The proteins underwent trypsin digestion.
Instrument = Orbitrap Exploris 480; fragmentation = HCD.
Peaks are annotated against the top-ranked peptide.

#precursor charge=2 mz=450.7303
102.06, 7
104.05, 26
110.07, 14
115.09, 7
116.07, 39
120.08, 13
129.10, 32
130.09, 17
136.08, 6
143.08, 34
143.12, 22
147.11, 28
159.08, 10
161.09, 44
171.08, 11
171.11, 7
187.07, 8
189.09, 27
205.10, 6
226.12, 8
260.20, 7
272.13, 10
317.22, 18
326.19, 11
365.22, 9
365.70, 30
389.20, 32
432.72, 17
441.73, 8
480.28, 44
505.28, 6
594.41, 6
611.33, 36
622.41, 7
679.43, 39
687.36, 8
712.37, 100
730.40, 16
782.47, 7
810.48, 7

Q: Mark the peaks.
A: immonium M (104.05), y(1)-H2O (129.10), y(1)-NH3 (130.09), immonium Y (136.08), internal GL-CO (143.12), y(1) (147.11), a(2) (161.09), b(2)-H2O (171.08), internal GL (171.11), b(2) (189.09), y(2) (260.20), b(3)-H2O (272.13), y(3) (317.22), prec-H2O++ (441.73), y(4) (480.28), y(5) (611.33), y(6) (712.37)

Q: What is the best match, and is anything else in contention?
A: {"STTMYGLK": 0.99}

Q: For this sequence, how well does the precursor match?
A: Calc. m/z 450.7284, error +4.2 ppm.